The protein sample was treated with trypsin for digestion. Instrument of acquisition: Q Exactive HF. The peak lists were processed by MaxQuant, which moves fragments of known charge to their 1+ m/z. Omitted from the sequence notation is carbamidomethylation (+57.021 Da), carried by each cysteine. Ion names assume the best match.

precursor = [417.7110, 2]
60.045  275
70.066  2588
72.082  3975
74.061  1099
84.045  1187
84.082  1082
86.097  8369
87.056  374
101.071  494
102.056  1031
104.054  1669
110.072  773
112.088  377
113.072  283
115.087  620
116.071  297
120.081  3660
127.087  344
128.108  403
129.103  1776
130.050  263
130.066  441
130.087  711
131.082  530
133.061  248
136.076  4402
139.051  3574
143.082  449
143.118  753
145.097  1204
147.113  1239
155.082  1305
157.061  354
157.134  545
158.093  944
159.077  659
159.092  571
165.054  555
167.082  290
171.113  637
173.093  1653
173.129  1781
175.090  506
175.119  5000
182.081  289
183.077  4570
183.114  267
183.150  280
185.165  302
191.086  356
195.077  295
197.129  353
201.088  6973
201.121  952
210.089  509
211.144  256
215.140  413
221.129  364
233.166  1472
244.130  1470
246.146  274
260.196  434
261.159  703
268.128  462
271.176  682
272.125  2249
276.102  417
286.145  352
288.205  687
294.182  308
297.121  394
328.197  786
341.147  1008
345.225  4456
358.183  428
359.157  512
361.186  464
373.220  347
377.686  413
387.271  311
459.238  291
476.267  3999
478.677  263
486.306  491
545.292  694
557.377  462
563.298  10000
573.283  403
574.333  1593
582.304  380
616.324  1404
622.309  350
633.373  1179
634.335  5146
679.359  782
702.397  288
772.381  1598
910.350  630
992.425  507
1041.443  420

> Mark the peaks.
175.119 y1 +R | 288.205 y2 +I | 345.225 y3 +G | 476.267 y4 +M | 563.298 y5 +S | 634.335 y6 +A | 130.050 b1 +(+27.99)-T | 201.088 b2 +A | 272.125 b3 +A | 359.157 b4 +S | 158.093 y1-NH3 | 271.176 y2-NH3 | 328.197 y3-NH3 | 459.238 y4-NH3 | 545.292 y5-H2O | 616.324 y6-H2O | 183.077 b2-H2O | 341.147 b4-H2O | 102.056 a1 | 173.093 a2 | 244.130 a3 | 115.087 int. AA-CO | 131.082 int. AS-CO | 143.082 int. AA | 143.118 int. GI-CO | 159.077 int. AS | 171.113 int. GI | 276.102 int. SMG | 60.045 S immonium | 74.061 T immonium | 86.097 L/I immonium | 104.054 M immonium | 112.088 R-NH3 immonium

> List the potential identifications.
(+27.99)-TAASMGIR [0.85]; anything else [0.15]

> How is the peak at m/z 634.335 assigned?
You are looking at y6 at m/z 634.335, which corresponds to the last 6 residues (ASMGIR), charge 1+.

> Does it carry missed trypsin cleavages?
No missed cleavages.